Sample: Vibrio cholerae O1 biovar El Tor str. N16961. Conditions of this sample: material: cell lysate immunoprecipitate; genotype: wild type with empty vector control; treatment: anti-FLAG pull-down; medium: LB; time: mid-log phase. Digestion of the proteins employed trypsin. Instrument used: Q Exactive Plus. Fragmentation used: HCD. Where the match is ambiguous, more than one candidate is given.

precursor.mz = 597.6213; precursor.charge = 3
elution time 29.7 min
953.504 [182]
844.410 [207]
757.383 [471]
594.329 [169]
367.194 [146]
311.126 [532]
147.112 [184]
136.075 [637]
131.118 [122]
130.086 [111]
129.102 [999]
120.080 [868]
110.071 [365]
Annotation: 129.102 [y1-H2O], 120.080 [imm F], 136.075 [imm Y], 757.383 [y6], 110.071 [imm H], 844.410 [y7], 147.112 [y1], 594.329 [y5], 367.194 [y3], 130.086 [y1-NH3]
Best match: KAYHAGGDFSYNLGYK
Assignment confidence: 0.90
Lower-ranked matches: none close
Modified residues: none; Formula: C83H115N21O24; Calculated mass: 1789.8424 Da; Error: -0.2 ppm; Protein: Outer membrane protein OmpV (ompV, P06111); Observed mass: 1789.842 Da